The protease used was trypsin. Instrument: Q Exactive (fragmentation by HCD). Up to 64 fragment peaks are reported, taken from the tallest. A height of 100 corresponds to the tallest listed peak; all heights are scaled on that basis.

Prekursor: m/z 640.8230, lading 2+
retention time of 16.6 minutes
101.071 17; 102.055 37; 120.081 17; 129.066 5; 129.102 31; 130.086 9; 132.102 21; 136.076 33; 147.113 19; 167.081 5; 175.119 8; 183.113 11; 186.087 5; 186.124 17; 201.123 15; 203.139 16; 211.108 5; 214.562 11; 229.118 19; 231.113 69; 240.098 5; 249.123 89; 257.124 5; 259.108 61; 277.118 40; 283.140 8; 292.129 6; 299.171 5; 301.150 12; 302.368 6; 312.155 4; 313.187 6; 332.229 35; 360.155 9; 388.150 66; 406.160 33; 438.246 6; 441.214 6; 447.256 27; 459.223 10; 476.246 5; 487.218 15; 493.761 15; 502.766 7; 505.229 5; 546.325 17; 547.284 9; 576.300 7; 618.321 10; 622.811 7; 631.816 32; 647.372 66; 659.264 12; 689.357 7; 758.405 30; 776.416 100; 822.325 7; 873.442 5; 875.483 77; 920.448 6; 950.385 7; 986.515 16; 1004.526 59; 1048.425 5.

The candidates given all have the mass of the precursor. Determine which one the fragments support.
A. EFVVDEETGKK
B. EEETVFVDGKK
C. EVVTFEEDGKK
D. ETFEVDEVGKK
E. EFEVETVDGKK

Candidate E, EFEVETVDGKK.

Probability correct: 0.99
Assignments: 147.113 y1 | 332.229 y3 | 447.256 y4 | 546.325 y5 | 647.372 y6 | 776.416 y7 | 875.483 y8 | 438.246 y8++ | 1004.526 y9 | 502.766 y9++ | 576.300 y10++ | 277.118 b2 | 406.160 b3 | 505.229 b4 | 129.102 y1-H2O | 130.086 y1-NH3 | 758.405 y7-H2O | 986.515 y9-H2O | 493.761 y9-H2O++ | 259.108 b2-H2O | 388.150 b3-H2O | 487.218 b4-H2O | 102.055 a1 | 249.123 a2 | 631.816 precursor-H2O++ | 183.113 internal TV-H2O | 186.124 internal GK | 201.123 internal TV | 211.108 internal EV-H2O | 229.118 internal EV | 301.150 internal DGK | 120.081 Imm-F